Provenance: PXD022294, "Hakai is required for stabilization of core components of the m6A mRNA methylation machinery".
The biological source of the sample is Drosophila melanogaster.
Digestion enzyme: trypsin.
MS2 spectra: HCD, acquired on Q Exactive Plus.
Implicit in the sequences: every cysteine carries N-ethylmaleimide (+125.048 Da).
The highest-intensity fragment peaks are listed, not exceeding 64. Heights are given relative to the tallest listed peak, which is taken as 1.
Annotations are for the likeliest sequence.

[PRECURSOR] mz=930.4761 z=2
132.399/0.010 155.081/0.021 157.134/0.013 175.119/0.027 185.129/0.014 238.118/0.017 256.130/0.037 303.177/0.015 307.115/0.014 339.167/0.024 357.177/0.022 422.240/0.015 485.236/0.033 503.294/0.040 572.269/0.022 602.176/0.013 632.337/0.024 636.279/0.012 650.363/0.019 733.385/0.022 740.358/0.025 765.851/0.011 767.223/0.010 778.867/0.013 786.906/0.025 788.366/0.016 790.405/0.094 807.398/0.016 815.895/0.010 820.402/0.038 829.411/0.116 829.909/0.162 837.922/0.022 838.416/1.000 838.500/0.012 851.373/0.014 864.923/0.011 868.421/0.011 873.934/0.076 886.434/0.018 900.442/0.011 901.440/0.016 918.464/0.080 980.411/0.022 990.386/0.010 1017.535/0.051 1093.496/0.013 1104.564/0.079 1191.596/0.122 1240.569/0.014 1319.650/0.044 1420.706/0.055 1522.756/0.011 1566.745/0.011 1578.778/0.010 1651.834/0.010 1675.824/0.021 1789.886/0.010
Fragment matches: 175.119 y1 +R, 303.177 y2 +Q, 503.294 y4 +TV, 632.337 y5 +Q(deam), 733.385 y6 +T, 790.405 y7 +G, 918.464 y8 +Q, 1017.535 y9 +V, 1104.564 y10 +S, 1191.596 y11 +S, 1319.650 y12 +Q, 1420.706 y13 +T, 1578.778 y15 +GT, 1675.824 y16 +P, 838.416 y16(2+), 873.934 y17(2+) +A, 185.129 b2 +IA, 901.440 y8-NH3, 829.411 y16-H2O(2+), 829.909 y16-NH3(2+), 864.923 y17-H2O(2+), 422.240 b5-H2O, 157.134 a2, 155.081 internal PG, 238.118 internal PGT-H2O, 256.130 internal PGT, 357.177 internal PGTT, 485.236 internal PGTTQ, 572.269 internal PGTTQS
Peptide matches:
1. IAPGTTQSSVQGTQ(deam)TVQR, confident, 98%
Modifications: deamidation on Q14
Theoretical neutral mass: 1858.9385 Da
Explained intensity: 84%
Taxon: Drosophila melanogaster
Measured neutral mass: 1858.938 Da